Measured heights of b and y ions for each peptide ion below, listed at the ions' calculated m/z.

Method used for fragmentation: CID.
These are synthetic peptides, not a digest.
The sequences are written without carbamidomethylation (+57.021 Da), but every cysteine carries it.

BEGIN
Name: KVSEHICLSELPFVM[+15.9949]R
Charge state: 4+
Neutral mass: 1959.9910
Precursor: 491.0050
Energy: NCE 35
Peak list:
	158.105[1] [b3^2]
	175.119[1] [y1]
	194.440[1] [b5^3]
	211.115[1] [y3^2]
	228.171[1] [b2]
	232.134[1] [b6^3]
	284.649[1] [y4^2]
	285.478[1] [b7^3]
	291.156[1] [b5^2]
	315.203[1] [b3]
	322.154[2] [y2]
	323.173[1] [b8^3]
	333.176[81] [y5^2]
	347.698[1] [b6^2]
	352.183[1] [b9^3]
	389.718[2] [y6^2]
	395.197[1] [b10^3]
	421.223[10] [y3]
	432.892[6] [b11^3]
	444.245[1] [b4]
	454.239[1] [y7^2]
	506.592[1] [y12^3]
	514.266[4] [b13^3]
	527.771[1] [b9^2]
	547.289[1] [b14^3]
	554.297[1] [y9^2]
	568.291[9] [y4]
	578.617[1] [y14^3]
	581.304[1] [b5]
	592.292[48] [b10^2]
	611.639[1] [y15^3]
	648.834[100] [b11^2]
	665.344[18] [y5]
	697.361[2] [b12^2]
	770.895[4] [b13^2]
	778.428[1] [y6]
	820.429[1] [b14^2]
	854.419[1] [b7]
	867.421[1] [y14^2]
	907.471[1] [y7]
	967.503[1] [b8]
	994.503[1] [y8]
	1183.578[1] [b10]
END

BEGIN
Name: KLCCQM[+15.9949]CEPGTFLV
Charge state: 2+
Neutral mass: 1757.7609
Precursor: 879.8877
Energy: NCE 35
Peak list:
	378.239[3] [y3]
	402.217[2] [b3]
	479.286[1] [y4]
	499.190[1] [b7^2]
	536.308[1] [y5]
	562.248[3] [b4]
	563.711[2] [b8^2]
	612.237[1] [b9^2]
	633.361[55] [y6]
	640.748[1] [b10^2]
	690.306[3] [b5]
	691.272[14] [b11^2]
	762.403[3] [y7]
	764.806[60] [b12^2]
	821.348[100] [b13^2]
	837.342[7] [b6]
	922.434[2] [y8]
	997.372[5] [b7]
	1069.469[2] [y9]
	1126.415[72] [b8]
	1197.528[1] [y10]
	1223.468[2] [b9]
	1280.489[3] [b10]
	1357.558[1] [y11]
	1381.537[11] [b11]
	1517.589[1] [y12]
	1528.605[2] [b12]
	1630.673[1] [y13]
	1641.689[1] [b13]
END

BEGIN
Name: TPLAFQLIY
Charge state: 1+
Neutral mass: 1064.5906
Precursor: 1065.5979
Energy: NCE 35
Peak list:
	312.192[1] [b3]
	383.229[4] [b4]
	408.249[1] [y3]
	530.297[3] [b5]
	536.308[3] [y4]
	658.356[8] [b6]
	683.376[1] [y5]
	754.413[10] [y6]
	771.440[38] [b7]
	867.497[12] [y7]
	884.524[100] [b8]
	964.550[1] [y8]
END